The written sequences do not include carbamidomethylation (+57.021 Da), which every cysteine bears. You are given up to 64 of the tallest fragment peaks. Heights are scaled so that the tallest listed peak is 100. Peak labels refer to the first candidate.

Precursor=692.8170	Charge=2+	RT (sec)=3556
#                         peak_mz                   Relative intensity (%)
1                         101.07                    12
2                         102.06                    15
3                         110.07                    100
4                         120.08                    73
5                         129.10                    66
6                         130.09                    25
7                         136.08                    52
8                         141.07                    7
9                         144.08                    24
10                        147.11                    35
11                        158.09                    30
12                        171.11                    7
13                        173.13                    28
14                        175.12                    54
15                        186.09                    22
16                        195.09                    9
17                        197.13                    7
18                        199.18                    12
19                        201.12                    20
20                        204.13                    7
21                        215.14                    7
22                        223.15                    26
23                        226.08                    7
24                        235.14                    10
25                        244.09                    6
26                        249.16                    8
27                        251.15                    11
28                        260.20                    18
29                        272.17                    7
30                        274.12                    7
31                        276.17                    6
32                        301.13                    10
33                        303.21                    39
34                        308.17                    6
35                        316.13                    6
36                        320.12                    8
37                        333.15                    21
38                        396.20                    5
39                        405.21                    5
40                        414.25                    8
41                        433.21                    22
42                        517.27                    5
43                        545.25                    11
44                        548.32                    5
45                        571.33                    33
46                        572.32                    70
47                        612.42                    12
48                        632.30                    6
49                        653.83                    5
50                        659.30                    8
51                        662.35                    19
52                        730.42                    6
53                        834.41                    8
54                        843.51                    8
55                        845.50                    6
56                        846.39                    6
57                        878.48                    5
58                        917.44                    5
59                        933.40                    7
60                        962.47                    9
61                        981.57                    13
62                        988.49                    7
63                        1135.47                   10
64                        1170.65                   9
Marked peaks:
immonium F	120.08
y5	572.32
y1	175.12
y2	303.21
a2	158.09
b2	186.09
b3	333.15
y7	834.41
y9-CH4SO	988.49
b3-NH3	316.13
y8-CH4SO	917.44
Likeliest peptide: NAFAM(ox)FDPGN(deam)KR
Match probability: 98%
Calculated monoisotopic mass: 1383.6241 Da
Mass error: -3.4 ppm
Backbone bonds with an ion: 6 of 11
Organism: Schistosoma mansoni
Precursor neutral mass: 1383.619 Da
Residues whose order the peaks leave open: N1-A2, A4-M5, F6-D7, P8-N10

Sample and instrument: Sample species: Schistosoma mansoni. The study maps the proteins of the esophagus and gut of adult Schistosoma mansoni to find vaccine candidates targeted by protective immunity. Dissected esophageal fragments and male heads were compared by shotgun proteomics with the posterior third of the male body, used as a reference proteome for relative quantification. Conditions of this sample: material: male posterior third (back end); time: adult, 45 days after mouse infection; sex: male. For digestion, trypsin was used.